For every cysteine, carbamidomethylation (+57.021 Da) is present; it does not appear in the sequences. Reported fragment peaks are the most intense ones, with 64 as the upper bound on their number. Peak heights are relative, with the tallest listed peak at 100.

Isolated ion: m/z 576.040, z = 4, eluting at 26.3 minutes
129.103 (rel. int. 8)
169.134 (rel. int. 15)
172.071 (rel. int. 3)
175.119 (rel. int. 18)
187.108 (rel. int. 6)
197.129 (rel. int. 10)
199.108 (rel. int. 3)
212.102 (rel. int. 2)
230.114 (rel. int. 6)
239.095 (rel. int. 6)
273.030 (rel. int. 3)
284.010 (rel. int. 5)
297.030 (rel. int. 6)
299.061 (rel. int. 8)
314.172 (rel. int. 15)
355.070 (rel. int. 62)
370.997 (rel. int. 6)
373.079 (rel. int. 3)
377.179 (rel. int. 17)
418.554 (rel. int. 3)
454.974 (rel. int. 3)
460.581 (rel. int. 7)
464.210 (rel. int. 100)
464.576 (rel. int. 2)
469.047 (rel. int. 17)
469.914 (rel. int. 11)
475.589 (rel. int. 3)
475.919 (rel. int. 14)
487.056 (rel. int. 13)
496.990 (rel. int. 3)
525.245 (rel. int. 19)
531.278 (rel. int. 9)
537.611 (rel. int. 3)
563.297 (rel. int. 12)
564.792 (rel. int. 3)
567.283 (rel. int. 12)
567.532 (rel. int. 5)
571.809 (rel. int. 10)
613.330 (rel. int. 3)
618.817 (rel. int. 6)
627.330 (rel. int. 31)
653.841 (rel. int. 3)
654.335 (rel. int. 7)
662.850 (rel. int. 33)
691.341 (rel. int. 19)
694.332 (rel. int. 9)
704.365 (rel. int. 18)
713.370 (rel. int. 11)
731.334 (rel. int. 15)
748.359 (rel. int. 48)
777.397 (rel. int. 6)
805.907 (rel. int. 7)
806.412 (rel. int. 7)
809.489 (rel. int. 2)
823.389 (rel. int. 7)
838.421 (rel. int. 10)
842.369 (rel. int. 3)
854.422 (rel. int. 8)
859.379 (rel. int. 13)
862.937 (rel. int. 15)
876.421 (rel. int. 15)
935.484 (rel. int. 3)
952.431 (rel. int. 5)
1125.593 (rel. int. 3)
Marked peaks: 175.119: y1 | 377.179: y3 | 464.210: y4 | 691.341: y6 | 748.359: y7 | 876.421: y8 | 197.129: b2 | 809.489: b7 | 1125.593: b10 | 563.297: b10^2 | 627.330: b11^2 | 418.554: b11^3 | 662.850: b12^2 | 713.370: b13^2 | 475.919: b13^3 | 777.397: b14^2 | 805.907: b15^2 | 537.611: b15^3 | 862.937: b16^2 | 613.330: b17^3 | 731.334: y7-17 | 859.379: y8-17 | 618.817: b11-17^2 | 653.841: b12-18^2 | 654.335: b12-17^2 | 704.365: b13-18^2 | 854.422: b16-17^2 | 169.134: a2 | 172.071: internal GN | 212.102: internal TQ-18 | 230.114: internal TQ | 806.412: b15^2 M+1
What it could be:
- PVKNKEINSDQATQGNISSDR, probability 99%
Modifications: none | Formula: C93H157N31O37 | Matched intensity: 63% | Backbone bonds with an ion: 12 of 20

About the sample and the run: Source species: Homo sapiens. Fragmentation by HCD.